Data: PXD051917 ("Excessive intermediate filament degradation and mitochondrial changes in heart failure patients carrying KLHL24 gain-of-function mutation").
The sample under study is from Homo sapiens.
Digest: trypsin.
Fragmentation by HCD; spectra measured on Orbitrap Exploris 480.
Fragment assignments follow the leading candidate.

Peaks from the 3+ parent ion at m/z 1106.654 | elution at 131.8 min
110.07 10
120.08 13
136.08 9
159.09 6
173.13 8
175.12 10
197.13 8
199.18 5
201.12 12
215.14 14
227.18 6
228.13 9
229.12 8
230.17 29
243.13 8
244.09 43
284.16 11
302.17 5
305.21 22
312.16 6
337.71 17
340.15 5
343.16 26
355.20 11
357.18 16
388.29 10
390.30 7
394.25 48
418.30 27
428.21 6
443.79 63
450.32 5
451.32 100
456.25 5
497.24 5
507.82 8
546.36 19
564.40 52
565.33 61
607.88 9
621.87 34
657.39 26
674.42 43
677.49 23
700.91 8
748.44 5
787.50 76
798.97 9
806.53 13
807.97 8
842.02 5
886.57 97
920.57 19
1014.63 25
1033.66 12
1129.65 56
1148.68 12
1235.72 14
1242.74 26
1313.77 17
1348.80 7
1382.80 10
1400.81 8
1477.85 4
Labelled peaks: {"451.32": "y1 +K[TMTpro]", "564.40": "y2 +L", "677.49": "y3 +L", "806.53": "y4 +E", "920.57": "y5 +N", "1033.66": "y6 +L", "1148.68": "y7 +D", "1235.72": "y8 +S", "1348.80": "y9 +I", "1477.85": "y10 +E", "418.30": "b1 +[TMTpro]-I", "546.36": "b2 +Q", "674.42": "b3 +Q", "787.50": "b4 +L", "886.57": "b5 +V", "1014.63": "b6 +Q", "1129.65": "b7 +D", "1242.74": "b8 +I", "1313.77": "b9 +A", "1400.81": "b10 +S", "657.39": "b3-NH3", "1382.80": "b10-H2O", "390.30": "a1", "173.13": "int. SL-CO", "197.13": "int. LT-H2O", "199.18": "int. LL-CO", "201.12": "int. SL", "215.14": "int. LT", "227.18": "int. LL", "228.13": "int. VQ", "229.12": "int. DI", "243.13": "int. LE", "244.09": "int. QD", "284.16": "int. SLT-H2O", "302.17": "int. SLT", "343.16": "int. VQD", "357.18": "int. QDI", "428.21": "int. QDIA", "456.25": "int. LVQD", "305.21": "tag ion"}
Potential peptides:
1. [TMTpro]-IQQLVQDIASLTLLEISDLNELLK[TMTpro] (confidence 0.99)
Modified residues: a TMTpro tag on the N-terminus and a TMTpro tag on K24 | Elemental formula: C137[13C]14H259N31[15N]4O46 | Calculated mass: 3316.9355 Da | Share of listed intensity explained: 70% | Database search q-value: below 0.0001 | Stretches of unproven order: L11-L14